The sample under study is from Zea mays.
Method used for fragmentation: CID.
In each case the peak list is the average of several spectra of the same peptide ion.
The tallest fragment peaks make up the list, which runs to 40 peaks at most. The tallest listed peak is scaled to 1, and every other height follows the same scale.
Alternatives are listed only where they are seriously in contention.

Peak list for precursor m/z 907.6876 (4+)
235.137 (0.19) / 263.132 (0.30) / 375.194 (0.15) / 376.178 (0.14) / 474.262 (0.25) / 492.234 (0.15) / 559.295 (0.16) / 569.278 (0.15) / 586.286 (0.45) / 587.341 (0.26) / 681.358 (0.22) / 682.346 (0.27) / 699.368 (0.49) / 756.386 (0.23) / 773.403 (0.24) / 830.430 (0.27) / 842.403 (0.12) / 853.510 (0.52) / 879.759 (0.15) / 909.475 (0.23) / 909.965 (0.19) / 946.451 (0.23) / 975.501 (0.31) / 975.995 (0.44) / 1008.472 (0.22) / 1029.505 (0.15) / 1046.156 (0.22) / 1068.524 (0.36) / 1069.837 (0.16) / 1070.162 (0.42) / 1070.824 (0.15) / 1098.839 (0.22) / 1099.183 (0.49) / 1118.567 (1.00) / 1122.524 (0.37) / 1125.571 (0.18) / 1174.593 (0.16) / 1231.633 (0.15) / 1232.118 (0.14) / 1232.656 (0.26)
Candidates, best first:
1. VYASANDAAENN(deam)FVTHWLNTHASMEPIVIAANR | 15%
2. VYASANDAAEN(deam)NFVTHWLNTHASMEPIVIAANR | 15%
3. VYASANDAAENNFVTHWLN(deam)THASMEPIVIAANR | 15%
4. VYASAN(deam)DAAENNFVTHWLNTHASMEPIVIAANR | 15%
Too few site-determining ions to place the modification firmly.
Interpreted peaks, taking the likeliest candidate: y8 (853.510); y30+++ isotope (1099.183); y29+++ isotope (1070.162); y31+++ (1122.524); b2 (263.132); y28+++ (1046.156); y30+++ (1098.839); a2 (235.137); y29+++ (1069.837); b5 (492.234)